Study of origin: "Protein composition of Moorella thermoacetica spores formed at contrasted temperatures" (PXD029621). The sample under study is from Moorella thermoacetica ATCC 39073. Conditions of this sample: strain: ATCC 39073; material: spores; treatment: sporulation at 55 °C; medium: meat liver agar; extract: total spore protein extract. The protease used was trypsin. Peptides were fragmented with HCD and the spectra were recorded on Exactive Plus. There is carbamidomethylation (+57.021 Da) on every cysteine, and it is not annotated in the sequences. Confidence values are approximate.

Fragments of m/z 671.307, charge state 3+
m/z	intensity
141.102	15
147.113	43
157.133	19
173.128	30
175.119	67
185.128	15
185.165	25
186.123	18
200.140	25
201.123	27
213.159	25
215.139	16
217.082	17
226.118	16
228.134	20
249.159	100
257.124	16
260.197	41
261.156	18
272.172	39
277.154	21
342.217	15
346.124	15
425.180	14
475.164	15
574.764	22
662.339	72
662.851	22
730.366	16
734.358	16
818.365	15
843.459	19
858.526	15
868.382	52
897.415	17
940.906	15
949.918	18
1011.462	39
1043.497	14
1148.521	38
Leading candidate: IYTDEELHNYSEEELK - confident
Modifications: none
Calculated monoisotopic mass: 2010.9058 Da
Bond coverage: 8 of 15
Peak annotations:
* 147.113 = y1
* 260.197 = y2
* 734.358 = y6
* 897.415 = y7
* 1011.462 = y8
* 1148.521 = y9
* 574.764 = y9 2+
* 868.382 = y14 2+
* 949.918 = y15 2+
* 277.154 = b2
* 940.906 = y15-H2O 2+
* 249.159 = a2
* 346.124 = int TDE
* 475.164 = int TDEE